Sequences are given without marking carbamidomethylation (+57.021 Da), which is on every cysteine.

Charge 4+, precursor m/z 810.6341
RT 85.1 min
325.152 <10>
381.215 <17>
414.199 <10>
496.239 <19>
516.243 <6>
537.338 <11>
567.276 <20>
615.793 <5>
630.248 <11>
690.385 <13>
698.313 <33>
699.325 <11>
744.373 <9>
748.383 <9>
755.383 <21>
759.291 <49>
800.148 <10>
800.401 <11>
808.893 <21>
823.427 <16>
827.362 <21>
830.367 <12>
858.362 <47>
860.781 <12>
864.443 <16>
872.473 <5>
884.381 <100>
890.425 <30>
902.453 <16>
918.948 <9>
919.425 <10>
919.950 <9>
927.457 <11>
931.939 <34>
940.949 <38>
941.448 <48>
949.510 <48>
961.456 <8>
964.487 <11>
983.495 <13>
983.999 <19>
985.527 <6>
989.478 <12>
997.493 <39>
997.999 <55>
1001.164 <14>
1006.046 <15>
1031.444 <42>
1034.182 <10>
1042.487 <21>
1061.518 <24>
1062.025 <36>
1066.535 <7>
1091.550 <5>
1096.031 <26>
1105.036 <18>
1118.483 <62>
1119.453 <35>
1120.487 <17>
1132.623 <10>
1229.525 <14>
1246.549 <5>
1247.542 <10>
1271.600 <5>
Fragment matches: 381.215 y3 +SFK | 496.239 y4 +D | 567.276 y5 +A | 698.313 y6 +M | 827.362 y7 +E | 884.381 y8 +G | 1031.444 y9 +F | 1118.483 y10 +S | 1246.549 y11 +Q | 755.383 b7 | 902.453 b8 +F | 615.793 b11++ +EQA | 744.373 b13++ +TR | 808.893 b14++ +E | 890.425 b15++ +Y | 940.949 b16++ +T | 997.493 b17++ +L | 1061.518 b18++ +Q | 1105.036 b19++ +S | 1271.600 b22++ +FGE | 1229.525 y11-NH3 | 931.939 b16-H2O++ | 1096.031 b19-H2O++ | 941.448 b16++ isotope | 997.999 b17++ isotope | 1062.025 b18++ isotope
Top candidate: RPPEAFGFEQATREYTLQSFGEMADSFK, high
Calculated mass: 3238.5030 Da | Mass error: +1.3 ppm | Bond coverage: 16 of 27 | Protein match: Lysine-specific demethylase 5C (KDM5C, P41229) | Precursor neutral mass: 3238.507 Da | Order not shown by the fragments: R1-G7, E9-A11, T12-R13, S26-K28

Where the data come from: Organism: Homo sapiens. For digestion, trypsin was used. Spectra were acquired by HCD fragmentation.